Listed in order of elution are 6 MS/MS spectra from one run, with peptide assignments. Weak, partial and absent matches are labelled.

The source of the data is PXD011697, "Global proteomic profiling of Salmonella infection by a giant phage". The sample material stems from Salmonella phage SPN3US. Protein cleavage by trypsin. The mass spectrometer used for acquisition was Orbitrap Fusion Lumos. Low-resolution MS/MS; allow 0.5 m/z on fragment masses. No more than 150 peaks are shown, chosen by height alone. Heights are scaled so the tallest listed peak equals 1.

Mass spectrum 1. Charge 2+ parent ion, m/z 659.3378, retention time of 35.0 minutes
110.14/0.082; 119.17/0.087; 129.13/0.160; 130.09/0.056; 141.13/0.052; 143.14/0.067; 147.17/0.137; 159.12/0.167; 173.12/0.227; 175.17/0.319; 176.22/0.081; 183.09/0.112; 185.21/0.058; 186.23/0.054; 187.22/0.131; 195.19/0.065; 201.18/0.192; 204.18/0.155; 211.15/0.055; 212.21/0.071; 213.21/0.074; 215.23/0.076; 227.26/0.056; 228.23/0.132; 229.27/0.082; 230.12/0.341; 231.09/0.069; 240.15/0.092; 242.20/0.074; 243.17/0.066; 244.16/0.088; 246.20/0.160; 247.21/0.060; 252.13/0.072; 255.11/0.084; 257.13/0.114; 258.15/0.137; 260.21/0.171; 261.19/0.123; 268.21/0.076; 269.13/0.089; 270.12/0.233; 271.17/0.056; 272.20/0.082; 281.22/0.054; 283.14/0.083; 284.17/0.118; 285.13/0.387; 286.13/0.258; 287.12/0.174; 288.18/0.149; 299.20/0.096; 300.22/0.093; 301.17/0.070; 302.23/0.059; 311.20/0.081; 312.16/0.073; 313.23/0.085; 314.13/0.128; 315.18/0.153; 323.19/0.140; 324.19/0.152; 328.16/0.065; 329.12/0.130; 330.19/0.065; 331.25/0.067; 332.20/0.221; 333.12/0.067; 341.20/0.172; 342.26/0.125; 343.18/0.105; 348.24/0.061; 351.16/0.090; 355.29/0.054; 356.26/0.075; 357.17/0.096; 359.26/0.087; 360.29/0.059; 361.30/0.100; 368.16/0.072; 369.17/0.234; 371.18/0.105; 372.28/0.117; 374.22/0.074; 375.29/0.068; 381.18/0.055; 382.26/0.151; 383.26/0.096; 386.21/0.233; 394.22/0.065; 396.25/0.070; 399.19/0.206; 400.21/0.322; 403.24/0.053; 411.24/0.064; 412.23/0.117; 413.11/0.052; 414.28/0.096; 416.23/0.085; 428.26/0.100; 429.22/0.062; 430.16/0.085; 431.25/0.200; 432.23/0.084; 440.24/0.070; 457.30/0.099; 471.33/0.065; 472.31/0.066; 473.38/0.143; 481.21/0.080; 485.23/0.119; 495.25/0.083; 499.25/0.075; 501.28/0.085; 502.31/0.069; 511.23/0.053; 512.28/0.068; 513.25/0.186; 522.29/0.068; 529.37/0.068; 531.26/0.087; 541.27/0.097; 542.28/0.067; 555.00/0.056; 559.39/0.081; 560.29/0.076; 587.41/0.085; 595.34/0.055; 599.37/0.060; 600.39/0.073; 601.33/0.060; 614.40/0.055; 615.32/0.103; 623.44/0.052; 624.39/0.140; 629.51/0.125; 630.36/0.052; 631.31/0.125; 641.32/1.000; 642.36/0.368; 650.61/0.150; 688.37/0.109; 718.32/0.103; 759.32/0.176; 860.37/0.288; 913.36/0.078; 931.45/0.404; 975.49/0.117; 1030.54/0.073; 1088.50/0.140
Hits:
* EASVATAQQ(deam)VQGK (75%)
* EASVATAQ(deam)QVQGK (25%)
The doubt is over which residue is modified.
Peaks accounted for (top candidate): 147.17 y1 | 204.18 y2 | 332.20 y3 | 431.25 y4 | 560.29 y5 | 688.37 y6 | 759.32 y7 | 860.37 y8 | 931.45 y9 | 1030.54 y10 | 201.18 b2 | 129.13 y1-H2O | 314.13 y3-H2O | 315.18 y3-NH3 | 913.36 y9-H2O | 183.09 b2-H2O | 270.12 b3-H2O | 369.17 b4-H2O | 440.24 b5-H2O | 541.27 b6-H2O | 173.12 a2 | 430.16 a5 | 559.39 y11^2 or b6

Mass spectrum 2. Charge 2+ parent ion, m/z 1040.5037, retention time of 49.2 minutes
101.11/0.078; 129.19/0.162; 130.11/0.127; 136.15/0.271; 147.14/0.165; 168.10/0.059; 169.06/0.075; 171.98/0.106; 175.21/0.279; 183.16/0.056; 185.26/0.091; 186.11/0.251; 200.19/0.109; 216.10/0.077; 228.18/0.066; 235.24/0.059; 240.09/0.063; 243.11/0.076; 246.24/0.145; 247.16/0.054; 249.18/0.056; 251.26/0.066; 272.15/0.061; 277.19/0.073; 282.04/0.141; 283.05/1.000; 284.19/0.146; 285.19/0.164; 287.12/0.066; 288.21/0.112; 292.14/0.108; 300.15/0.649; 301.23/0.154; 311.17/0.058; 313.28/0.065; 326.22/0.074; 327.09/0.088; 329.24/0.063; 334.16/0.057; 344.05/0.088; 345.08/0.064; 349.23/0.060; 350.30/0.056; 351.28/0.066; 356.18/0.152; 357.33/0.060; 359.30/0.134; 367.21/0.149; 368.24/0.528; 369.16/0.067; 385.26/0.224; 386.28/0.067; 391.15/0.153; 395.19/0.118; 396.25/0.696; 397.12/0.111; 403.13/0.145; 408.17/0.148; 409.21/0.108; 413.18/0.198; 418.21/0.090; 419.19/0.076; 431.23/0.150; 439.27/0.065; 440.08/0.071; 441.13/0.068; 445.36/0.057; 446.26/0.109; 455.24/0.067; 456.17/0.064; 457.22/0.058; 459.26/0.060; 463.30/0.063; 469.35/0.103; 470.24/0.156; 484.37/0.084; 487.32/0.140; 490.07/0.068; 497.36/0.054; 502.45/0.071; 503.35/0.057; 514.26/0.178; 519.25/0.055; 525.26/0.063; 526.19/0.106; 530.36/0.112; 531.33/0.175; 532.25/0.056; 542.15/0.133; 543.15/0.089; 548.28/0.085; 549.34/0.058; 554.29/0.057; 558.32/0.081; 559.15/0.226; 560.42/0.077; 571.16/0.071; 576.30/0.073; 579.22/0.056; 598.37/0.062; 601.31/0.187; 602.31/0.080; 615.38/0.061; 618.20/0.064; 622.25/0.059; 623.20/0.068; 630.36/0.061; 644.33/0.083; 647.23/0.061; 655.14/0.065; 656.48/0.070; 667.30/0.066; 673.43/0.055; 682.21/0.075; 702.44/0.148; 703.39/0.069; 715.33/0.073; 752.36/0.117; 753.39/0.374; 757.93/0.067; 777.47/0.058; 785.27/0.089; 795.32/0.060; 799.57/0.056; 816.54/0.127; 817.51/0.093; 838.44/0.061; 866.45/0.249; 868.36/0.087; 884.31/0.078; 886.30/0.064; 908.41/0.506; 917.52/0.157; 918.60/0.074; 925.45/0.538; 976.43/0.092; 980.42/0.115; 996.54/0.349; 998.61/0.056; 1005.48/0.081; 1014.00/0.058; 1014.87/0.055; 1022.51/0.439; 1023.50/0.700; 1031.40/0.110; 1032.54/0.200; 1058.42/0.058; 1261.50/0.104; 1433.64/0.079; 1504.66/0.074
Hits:
* QGNLYAGDTQN(deam)TNTNQLVK (60%)
* QGNLYAGDTQNTN(deam)TNQLVK (20%)
* QGNLYAGDTQ(deam)NTNTNQLVK (10%)
* QGNLYAGDTQNTNTN(deam)QLVK (10%)
The doubt is over which residue is modified.
Peaks accounted for (top candidate): 147.14 y1 | 246.24 y2 | 359.30 y3 | 487.32 y4 | 601.31 y5 | 702.44 y6 | 816.54 y7 | 917.52 y8 | 1032.54 y9 | 1261.50 y11 | 1433.64 y13 | 1504.66 y14 | 976.43 y18^2 | 186.11 b2 | 300.15 b3 | 413.18 b4 | 576.30 b5 | 129.19 y1-H2O | 228.18 y2-H2O | 469.35 y4-H2O | 168.10 b2-H2O | 169.06 b2-NH3 | 282.04 b3-H2O | 283.05 b3-NH3 | 395.19 b4-H2O | 396.25 b4-NH3 | 558.32 b5-H2O | 630.36 b6-NH3 | 101.11 a1 | 272.15 a3 | 385.26 a4 | 548.28 a5 | 136.15 immonium Y | 397.12 b4-NH3 13C | 602.31 y5 13C | 703.39 y6 13C | 918.60 y8 13C

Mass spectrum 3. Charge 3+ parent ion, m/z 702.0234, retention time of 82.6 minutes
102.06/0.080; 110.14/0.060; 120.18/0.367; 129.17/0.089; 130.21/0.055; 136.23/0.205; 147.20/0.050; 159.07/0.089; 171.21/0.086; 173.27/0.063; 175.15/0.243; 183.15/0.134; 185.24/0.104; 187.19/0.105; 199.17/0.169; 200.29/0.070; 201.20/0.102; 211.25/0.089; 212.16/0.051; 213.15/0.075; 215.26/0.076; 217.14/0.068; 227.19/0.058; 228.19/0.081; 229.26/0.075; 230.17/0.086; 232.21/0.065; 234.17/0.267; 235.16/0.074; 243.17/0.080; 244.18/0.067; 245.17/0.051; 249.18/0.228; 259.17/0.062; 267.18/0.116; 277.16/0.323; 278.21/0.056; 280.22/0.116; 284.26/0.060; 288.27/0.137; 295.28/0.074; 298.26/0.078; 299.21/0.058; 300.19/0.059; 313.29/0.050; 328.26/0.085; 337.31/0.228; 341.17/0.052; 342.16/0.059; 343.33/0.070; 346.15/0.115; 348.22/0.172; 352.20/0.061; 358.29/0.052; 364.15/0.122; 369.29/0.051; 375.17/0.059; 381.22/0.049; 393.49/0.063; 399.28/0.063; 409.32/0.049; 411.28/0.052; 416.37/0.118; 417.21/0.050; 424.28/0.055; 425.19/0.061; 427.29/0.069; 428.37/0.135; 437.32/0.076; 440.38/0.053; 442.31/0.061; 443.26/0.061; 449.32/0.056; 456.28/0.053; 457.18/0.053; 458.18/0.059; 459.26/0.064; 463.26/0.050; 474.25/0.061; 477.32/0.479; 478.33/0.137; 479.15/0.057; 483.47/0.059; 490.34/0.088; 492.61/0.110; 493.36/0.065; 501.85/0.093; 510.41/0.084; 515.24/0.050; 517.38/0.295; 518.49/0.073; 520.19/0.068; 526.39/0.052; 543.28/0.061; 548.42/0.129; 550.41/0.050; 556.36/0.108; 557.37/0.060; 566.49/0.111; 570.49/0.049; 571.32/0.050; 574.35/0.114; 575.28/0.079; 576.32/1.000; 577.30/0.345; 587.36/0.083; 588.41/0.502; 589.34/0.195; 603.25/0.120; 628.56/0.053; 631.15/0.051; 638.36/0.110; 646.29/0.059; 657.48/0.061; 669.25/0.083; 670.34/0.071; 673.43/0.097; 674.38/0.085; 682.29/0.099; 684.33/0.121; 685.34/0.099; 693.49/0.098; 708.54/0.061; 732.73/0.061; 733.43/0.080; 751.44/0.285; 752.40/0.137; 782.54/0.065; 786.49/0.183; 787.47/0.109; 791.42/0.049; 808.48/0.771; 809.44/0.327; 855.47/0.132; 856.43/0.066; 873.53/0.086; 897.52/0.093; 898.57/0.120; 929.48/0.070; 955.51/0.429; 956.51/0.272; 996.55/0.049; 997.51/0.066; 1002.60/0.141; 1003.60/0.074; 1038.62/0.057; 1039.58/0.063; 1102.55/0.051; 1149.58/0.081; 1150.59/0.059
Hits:
* (+26)-IHAEVPLSEM(ox)FGYATQLR (80%)
Peaks accounted for: 175.15 y1 | 288.27 y2 | 416.37 y3 | 517.38 y4 | 588.41 y5 | 751.44 y6 | 808.48 y7 | 955.51 y8 | 1102.55 y9 | 277.16 b2 | 348.22 b3 | 477.32 b4 | 576.32 b5 | 673.43 b6 | 337.31 b6^2 | 786.49 b7 | 873.53 b8 | 1002.60 b9 | 501.85 b9^2 | 1149.58 b10 | 399.28 y3-NH3 | 571.32 y5-NH3 | 733.43 y6-H2O | 791.42 y7-NH3 | 459.26 b4-H2O | 855.47 b8-H2O | 566.49 b10-H2O^2 | 249.18 a2 | 110.14 immonium H | 120.18 immonium F | 136.23 immonium Y | 478.33 b4 13C | 518.49 y4 13C | 577.30 b5 13C | 589.34 y5 13C | 752.40 y6 13C | 787.47 b7 13C | 809.44 y7 13C | 856.43 b8-H2O 13C | 956.51 y8 13C | 1003.60 b9 13C | 1150.59 b10 13C

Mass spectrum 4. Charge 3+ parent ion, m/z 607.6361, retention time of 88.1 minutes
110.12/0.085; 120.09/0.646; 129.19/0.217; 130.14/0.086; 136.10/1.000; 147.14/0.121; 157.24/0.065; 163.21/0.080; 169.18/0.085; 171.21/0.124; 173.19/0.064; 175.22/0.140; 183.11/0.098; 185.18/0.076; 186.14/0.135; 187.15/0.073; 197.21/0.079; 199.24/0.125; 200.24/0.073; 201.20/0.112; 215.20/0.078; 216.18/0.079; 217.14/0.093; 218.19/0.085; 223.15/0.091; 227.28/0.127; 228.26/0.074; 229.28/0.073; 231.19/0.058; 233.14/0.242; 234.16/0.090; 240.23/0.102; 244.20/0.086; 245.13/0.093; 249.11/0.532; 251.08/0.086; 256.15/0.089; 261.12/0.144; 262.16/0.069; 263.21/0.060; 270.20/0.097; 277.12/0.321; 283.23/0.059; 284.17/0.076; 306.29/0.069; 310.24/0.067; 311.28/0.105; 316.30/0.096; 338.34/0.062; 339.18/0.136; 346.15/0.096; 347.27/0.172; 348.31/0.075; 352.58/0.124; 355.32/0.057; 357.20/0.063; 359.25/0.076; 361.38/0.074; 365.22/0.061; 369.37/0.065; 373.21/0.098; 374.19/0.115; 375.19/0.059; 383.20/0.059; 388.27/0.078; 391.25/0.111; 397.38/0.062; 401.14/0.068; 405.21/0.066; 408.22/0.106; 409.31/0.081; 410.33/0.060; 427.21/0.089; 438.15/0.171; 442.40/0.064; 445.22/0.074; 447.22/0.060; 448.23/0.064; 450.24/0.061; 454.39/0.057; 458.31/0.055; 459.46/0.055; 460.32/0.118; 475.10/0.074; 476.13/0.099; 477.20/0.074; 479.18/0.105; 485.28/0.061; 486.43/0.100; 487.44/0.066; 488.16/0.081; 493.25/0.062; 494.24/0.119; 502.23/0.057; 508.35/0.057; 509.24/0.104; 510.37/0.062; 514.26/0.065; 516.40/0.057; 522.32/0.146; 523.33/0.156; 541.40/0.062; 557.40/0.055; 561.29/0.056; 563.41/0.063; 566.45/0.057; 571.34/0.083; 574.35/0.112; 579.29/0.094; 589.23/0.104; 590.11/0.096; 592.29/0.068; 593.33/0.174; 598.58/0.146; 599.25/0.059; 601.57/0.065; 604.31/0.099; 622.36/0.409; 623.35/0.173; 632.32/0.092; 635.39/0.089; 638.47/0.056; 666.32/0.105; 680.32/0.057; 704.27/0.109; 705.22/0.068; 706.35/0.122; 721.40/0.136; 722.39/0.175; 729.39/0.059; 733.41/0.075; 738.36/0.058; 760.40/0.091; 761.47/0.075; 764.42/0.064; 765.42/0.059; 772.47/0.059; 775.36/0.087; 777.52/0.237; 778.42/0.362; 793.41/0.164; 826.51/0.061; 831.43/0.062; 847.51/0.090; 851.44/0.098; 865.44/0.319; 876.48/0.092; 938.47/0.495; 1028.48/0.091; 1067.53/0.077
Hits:
* M(ox)IIGGFSAYSGVVDW(kyn)AK (90%)
Modifications: oxidation on M1 and oxidation to kynurenine on W15; Chemical formula: C83H125N19O25S; Residues whose order the peaks leave open: M1-I2, G4-F6
Peaks accounted for: 147.14 y1 | 218.19 y2 | 408.22 y3 | 523.33 y4 | 622.36 y5 | 721.40 y6 | 778.42 y7 | 865.44 y8 | 1028.48 y9 | 261.12 b2 | 374.19 b3 | 635.39 b6 | 722.39 b7 | 793.41 b8 | 522.32 b10^2 | 391.25 y3-NH3 | 604.31 y5-H2O | 760.40 y7-H2O | 775.36 b8-H2O | 938.47 b9-H2O | 233.14 a2 | 460.32 a5 | 120.09 immonium F | 136.10 immonium Y | 623.35 y5 13C

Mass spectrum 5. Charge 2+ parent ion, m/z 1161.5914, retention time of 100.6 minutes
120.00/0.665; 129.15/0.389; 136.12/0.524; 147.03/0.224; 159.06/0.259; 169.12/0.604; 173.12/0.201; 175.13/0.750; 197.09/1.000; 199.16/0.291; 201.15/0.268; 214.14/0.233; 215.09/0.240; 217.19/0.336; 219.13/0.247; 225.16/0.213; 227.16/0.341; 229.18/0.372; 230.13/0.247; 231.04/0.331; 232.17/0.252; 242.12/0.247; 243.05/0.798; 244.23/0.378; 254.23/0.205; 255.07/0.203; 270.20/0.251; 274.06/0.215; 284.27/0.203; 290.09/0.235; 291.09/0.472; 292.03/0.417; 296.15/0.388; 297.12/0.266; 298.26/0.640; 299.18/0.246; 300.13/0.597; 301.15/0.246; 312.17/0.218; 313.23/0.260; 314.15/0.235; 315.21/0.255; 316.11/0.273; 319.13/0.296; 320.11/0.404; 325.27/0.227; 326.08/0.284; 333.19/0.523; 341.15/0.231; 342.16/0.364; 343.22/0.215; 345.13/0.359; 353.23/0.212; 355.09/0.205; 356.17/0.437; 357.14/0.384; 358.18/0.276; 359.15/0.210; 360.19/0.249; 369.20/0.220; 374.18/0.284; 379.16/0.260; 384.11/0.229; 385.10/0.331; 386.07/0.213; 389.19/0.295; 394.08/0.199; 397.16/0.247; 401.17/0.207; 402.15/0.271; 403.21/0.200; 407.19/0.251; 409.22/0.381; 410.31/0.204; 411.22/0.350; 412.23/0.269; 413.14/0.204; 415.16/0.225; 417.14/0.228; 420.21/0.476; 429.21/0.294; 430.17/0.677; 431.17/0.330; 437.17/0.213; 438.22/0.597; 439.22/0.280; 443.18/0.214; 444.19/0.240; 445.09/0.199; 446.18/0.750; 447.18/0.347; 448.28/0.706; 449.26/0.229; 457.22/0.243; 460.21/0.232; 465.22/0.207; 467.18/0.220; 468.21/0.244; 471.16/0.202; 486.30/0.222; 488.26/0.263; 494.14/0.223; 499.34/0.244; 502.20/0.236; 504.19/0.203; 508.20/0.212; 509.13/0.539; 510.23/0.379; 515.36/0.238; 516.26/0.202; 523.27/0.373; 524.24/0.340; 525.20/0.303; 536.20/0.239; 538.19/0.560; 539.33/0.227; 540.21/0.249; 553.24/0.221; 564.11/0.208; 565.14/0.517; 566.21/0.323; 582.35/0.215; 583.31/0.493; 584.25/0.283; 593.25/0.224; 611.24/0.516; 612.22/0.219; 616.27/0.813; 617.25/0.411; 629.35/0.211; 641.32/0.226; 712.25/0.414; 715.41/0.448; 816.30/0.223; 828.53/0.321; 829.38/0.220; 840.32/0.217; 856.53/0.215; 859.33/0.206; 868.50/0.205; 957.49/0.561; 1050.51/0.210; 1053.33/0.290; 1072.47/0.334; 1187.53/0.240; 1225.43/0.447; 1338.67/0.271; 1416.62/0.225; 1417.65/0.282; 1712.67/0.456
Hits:
* NGFAGYPVVTEDN(deam)ELVGIITGR (95%)
Modifications: deamidation on N13; Chemical formula: C103H160N26O35; Residues whose order the peaks leave open: N1-F3, A4-Y6, P7-V9, T10-E11, G17-I18, T20-G21
Peaks accounted for: 175.13 y1 | 333.19 y3 | 446.18 y4 | 616.27 y6 | 715.41 y7 | 828.53 y8 | 957.49 y9 | 1072.47 y10 | 1187.53 y11 | 1417.65 y13 | 1712.67 y16 | 319.13 b3 | 214.14 y2-H2O | 215.09 y2-NH3 | 316.11 y3-NH3 | 593.25 b6-NH3 | 291.09 a3 | 429.21 y4-NH3 or b5-H2O | 120.00 immonium F | 136.12 immonium Y | 617.25 y6 13C | 829.38 y8 13C

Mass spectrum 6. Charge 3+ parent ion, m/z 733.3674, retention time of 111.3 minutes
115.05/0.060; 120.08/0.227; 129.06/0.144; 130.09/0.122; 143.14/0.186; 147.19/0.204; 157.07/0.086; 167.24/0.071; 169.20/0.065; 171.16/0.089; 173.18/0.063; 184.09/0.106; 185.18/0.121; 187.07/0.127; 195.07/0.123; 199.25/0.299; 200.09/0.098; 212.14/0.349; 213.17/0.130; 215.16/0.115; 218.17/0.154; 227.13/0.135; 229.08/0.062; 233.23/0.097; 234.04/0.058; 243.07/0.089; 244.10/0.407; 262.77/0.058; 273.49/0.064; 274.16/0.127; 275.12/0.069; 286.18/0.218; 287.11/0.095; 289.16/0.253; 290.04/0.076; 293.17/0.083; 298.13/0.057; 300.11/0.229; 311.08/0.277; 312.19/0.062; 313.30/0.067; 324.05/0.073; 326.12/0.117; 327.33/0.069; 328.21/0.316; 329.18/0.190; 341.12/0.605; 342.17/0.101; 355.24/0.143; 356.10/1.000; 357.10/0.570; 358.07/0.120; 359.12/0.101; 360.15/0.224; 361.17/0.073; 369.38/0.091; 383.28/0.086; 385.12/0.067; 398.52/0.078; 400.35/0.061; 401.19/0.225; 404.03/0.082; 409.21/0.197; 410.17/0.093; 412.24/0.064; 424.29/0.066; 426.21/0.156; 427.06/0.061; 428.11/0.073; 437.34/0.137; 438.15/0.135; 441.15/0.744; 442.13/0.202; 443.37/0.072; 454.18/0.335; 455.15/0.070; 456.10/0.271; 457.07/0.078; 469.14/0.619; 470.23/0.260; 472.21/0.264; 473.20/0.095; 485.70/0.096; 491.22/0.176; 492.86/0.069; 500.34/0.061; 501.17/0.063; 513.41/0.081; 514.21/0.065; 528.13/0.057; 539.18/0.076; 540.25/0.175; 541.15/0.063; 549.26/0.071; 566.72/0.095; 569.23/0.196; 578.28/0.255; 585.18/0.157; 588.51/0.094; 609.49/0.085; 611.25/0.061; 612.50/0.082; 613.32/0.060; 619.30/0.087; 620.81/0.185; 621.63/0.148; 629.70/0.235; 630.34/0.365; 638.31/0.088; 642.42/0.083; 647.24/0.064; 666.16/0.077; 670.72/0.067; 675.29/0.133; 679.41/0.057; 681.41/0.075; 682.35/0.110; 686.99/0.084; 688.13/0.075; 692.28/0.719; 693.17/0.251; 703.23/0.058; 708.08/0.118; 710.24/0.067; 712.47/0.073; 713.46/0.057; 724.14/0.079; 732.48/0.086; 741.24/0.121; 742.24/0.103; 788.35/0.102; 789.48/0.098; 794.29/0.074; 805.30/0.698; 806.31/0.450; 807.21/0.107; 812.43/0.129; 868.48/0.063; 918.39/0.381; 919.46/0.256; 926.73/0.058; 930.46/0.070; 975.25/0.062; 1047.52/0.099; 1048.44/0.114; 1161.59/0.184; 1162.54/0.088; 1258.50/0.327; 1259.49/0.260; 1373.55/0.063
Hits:
* (pyro)-EMLIADGIDPNELLNSMAAAK (75%)
Peaks accounted for: 218.17 y2 | 289.16 y3 | 360.15 y4 | 491.22 y5 | 578.28 y6 | 692.28 y7 | 805.30 y8 | 918.39 y9 | 1047.52 y10 | 1161.59 y11 | 1258.50 y12 | 629.70 y12^2 | 1373.55 y13 | 243.07 b2 | 356.10 b3 | 469.14 b4 | 540.25 b5 | 129.06 y1-H2O | 788.35 y8-NH3 | 441.15 a4 | 328.21 a3 or b6^2 | 361.17 y4 13C | 470.23 b4 13C | 541.15 b5 13C | 693.17 y7 13C | 806.31 y8 13C | 919.46 y9 13C | 1162.54 y11 13C | 1259.49 y12 13C